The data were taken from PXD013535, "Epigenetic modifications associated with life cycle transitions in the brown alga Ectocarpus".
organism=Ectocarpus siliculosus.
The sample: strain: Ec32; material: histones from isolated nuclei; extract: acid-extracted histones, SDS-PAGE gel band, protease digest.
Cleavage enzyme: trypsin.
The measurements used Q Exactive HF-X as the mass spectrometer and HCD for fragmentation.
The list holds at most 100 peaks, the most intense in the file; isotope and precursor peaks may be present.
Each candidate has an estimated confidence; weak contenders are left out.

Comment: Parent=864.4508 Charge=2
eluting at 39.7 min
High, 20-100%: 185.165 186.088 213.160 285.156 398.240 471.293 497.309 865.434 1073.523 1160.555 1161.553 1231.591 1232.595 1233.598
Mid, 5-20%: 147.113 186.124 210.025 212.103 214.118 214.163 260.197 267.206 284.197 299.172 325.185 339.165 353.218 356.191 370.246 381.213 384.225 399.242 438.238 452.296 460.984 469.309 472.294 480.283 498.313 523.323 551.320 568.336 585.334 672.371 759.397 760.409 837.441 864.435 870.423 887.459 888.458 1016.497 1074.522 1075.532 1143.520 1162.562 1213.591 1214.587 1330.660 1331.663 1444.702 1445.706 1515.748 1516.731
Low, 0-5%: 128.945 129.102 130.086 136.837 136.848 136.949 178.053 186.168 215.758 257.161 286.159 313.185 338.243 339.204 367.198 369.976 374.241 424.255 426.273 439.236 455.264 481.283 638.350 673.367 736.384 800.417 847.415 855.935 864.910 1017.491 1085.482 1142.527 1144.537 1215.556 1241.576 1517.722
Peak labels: 129.102: y1-H2O, 130.086: y1-NH3, 147.113: y1, 185.165: a2, 186.088: int(AN), 186.124: int(NV-CO), 186.168: a2 isotope, 212.103: int(NP), 213.160: b2, 214.118: int(NV), 214.163: b2 isotope, 260.197: y2, 284.197: b3, 285.156: int(ANV), 286.159: int(ANV) isotope, 299.172: int(LAN), 325.185: int(PNI), 356.191: int(ANVA), 370.246: a4, 374.241: y3, 381.213: b4-NH3, 398.240: b4, 399.242: b4 isotope, 471.293: y4, 472.294: y4 isotope, 480.283: b5-NH3, 481.283: b5-NH3 isotope, 497.309: b5, 498.313: b5 isotope, 551.320: b6-NH3, 585.334: y5, 638.350: b7-NH3, 672.371: y6, 759.397: y7, 855.935: parent-NH3++, 887.459: y8, 888.458: y8 isotope, 1016.497: y9, 1073.523: y10, 1074.522: y10 isotope, 1075.532: y10 2nd isotope, 1143.520: y11-NH3, 1160.555: y11, 1161.553: y11 isotope, 1162.562: y11 2nd isotope, 1213.591: y12-H2O, 1214.587: y12-H2O isotope, 1231.591: y12, 1232.595: y12 isotope, 1233.598: y12 2nd isotope, 1330.660: y13, 1331.663: y13 isotope, 1444.702: y14, 1445.706: y14 isotope, 1515.748: y15
Call: VLANVASGEQSSNPNIK
Certainty: 0.99
Modified residues: none
Formula: C72H122N22O27
Monoisotopic mass: 1726.8850 Da
Backbone bonds with an ion: 15 of 16
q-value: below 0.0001
From protein: ATP-dependent Clp protease ATP-binding subunit clpA homolog (clpC, D1J7B8)
Location: 152-168
Protein's organism: Ectocarpus siliculosus
Observed mass: 1726.887 Da